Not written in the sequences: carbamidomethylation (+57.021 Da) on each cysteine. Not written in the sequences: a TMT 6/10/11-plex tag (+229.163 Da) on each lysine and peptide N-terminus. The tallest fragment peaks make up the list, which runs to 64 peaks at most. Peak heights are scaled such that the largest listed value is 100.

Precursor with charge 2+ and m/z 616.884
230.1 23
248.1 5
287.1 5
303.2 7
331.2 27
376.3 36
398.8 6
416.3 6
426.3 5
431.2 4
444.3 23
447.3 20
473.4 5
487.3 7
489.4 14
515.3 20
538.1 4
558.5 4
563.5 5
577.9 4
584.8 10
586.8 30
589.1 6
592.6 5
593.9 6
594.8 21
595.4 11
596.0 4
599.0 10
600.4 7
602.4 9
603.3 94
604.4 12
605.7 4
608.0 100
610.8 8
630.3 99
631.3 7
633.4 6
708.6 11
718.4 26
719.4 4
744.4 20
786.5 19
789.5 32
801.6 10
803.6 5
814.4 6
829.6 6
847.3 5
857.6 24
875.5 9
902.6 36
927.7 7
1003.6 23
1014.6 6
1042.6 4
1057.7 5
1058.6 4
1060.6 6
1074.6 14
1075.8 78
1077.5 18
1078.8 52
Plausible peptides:
1. TLADNIK - very strong
Elemental formula: C49[13C]8H99N11[15N]2O16
Cleavages seen: 6 of 6
Protein: Protein LEG1 homolog (LEG1, Q6P5S2)
Location: 214-220
Cleavage: one end was not made by the enzyme
Residues the ladder does not order: none
Marked peaks: 303.2 [a1] | 331.2 [b1] | 376.3 [y1] | 416.3 [a2] | 426.3 [b2-18] | 444.3 [b2] | 487.3 [a3] | 489.4 [y2] | 515.3 [b3] | 602.4 [a4] | 603.3 [y3] | 604.4 [y3 isotope] | 608.0 [precursor-18^2] | 630.3 [b4] | 631.3 [b4 isotope] | 718.4 [y4] | 719.4 [y4 isotope] | 744.4 [b5] | 789.5 [y5] | 829.6 [a6] | 857.6 [b6] | 902.6 [y6]

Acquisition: Material from Homo sapiens was analysed. Digestion enzyme: trypsin. Fragment spectra were generated by CID and measured on Orbitrap Fusion Lumos. The fragment scans are low resolution (about ±0.5 m/z).